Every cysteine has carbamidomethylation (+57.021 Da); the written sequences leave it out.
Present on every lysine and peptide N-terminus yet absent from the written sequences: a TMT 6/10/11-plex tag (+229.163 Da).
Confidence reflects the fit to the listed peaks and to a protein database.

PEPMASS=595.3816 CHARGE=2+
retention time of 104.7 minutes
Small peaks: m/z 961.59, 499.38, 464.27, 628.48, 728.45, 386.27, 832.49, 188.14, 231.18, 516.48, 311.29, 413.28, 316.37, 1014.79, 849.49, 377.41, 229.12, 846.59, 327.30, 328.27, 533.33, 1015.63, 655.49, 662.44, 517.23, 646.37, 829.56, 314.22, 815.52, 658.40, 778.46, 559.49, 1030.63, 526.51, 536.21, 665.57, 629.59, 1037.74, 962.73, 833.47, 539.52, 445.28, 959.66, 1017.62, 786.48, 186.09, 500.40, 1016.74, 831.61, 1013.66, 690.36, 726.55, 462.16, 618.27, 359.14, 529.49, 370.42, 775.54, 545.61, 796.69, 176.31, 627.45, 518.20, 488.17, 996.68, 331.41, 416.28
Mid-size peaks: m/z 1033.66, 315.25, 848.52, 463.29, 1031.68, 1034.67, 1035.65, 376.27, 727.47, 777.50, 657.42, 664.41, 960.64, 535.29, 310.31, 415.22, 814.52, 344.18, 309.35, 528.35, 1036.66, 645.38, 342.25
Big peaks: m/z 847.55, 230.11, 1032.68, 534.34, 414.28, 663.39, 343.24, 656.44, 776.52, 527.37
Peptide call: IALEASK
Match probability: 0.99
Precursor error: +0.2 ppm | Intensity explained: 60% | Neutral mass: 1188.749 Da | Residues whose order the peaks leave open: none
Fragment assignments: y1 376.27 | y2 463.29 | y3 534.34 | y4 663.39 | y5 776.52 | y6 847.55 | b1 343.24 | b2 414.28 | b3 527.37 | b4 656.44 | b5 727.47 | b6 814.52 | y2-H2O 445.28 | y4-H2O 645.38 | y6-H2O 829.56 | a1 315.25 | a2 386.27 | a3 499.38 | a6 786.48 | y1+i 377.41 | b2+i 415.22 | y2+i 464.27 | b3+i 528.35 | y3+i 535.29 | b4+i 657.42 | y4+i 664.41 | b5+i 728.45 | y5+i 777.50 | b6+i 815.52 | y6+i 848.52

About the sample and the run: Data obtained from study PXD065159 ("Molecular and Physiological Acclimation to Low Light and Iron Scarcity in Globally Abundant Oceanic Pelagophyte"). The sample was sourced from Pelagomonas calceolata. Experimental condition: strain: CCMP1756; material: cells; medium: Aquil synthetic seawater; mixed conditions: iron replete, deplete and resupply at high and low light, day and night, plus pooled reference; fraction: 3. The proteins were cleaved with trypsin. Instrument: LTQ Orbitrap Velos; fragmentation: CID. Fragment m/z values are accurate only to about 0.5.